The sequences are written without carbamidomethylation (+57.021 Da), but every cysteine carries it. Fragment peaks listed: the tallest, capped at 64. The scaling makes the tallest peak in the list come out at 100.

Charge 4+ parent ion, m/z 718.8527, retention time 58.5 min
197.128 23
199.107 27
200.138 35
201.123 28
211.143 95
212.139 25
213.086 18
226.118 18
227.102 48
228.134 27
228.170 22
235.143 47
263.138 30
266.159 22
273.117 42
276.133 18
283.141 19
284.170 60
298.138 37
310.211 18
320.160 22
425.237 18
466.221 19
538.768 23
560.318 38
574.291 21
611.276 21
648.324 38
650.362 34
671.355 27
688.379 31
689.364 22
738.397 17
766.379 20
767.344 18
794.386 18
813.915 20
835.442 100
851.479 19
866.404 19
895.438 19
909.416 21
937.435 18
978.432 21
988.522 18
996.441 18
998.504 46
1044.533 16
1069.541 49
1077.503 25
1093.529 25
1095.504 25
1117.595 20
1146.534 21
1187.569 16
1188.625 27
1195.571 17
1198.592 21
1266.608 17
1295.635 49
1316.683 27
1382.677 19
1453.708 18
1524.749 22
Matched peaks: 284.170 is y2 +HK, 560.318 is y4 +YL, 688.379 is y5 +Q, 835.442 is y6 +F, 998.504 is y7 +Y, 1069.541 is y8 +A, 1198.592 is y9 +E, 1295.635 is y10 +P, 648.324 is y10++, 1382.677 is y11 +S, 1453.708 is y12 +A, 1524.749 is y13 +A, 895.438 is y15++ +HQ, 1195.571 is y21++, 273.117 is b3 +TGN, 909.416 is b25+++, 266.159 is y2-H2O, 671.355 is y5-NH3, 466.221 is b5-NH3, 766.379 is b8-H2O, 767.344 is b8-NH3, 298.138 is internal-PEA, 310.211 is internal-PLV, 425.237 is internal-PLVD
Candidates, best first: {"TGNPLVDSVAEHQAASPEAYFQYLHK": "firm"}
PTMs: none; Theoretical neutral mass: 2871.3828 Da; Matched intensity: 43%; Protein match: dolichyl-diphosphooligosaccharide--protein glycotransferase (PHATRDRAFT_55197, B7GE38); Precursor neutral mass: 2871.382 Da; Order not shown by the fragments: T1-N3, P4-L5, V6-E11, H12-Q13, Y23-L24

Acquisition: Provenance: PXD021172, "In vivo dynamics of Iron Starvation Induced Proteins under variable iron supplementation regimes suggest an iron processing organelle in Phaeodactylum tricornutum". Species sampled: Phaeodactylum tricornutum. The protease used was trypsin. Data were collected on Q Exactive Plus.